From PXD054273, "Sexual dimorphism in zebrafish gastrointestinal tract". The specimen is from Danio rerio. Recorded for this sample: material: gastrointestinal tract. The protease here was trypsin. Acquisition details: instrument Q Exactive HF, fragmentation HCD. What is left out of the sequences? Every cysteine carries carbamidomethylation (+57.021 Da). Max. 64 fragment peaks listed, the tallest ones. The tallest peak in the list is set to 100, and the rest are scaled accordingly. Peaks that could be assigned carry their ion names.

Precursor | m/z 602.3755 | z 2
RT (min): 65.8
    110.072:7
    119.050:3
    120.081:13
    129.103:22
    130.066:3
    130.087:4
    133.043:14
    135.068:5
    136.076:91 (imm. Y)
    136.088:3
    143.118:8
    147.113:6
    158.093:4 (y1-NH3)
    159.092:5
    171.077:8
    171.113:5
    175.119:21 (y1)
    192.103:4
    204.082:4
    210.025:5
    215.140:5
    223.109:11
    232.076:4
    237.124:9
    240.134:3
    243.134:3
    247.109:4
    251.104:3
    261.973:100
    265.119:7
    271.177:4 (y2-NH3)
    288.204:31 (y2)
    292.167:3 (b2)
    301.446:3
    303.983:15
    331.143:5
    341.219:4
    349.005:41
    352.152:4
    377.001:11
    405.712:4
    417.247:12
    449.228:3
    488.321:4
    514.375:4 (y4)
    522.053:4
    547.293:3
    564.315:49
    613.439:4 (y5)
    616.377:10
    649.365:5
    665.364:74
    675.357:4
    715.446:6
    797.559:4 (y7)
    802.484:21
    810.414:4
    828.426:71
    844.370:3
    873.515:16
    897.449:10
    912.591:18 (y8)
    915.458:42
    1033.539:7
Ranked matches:
* YKDALVLLLR (fairly confident, 95%)
PTMs: none
Formula: C57H98N14O14
Calculated mass: 1202.7387 Da
Error: -1.9 ppm
Bonds covered: 6 of 9
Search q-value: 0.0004
Species: Danio rerio
Order not shown by the fragments: Y1-K2, A4-L5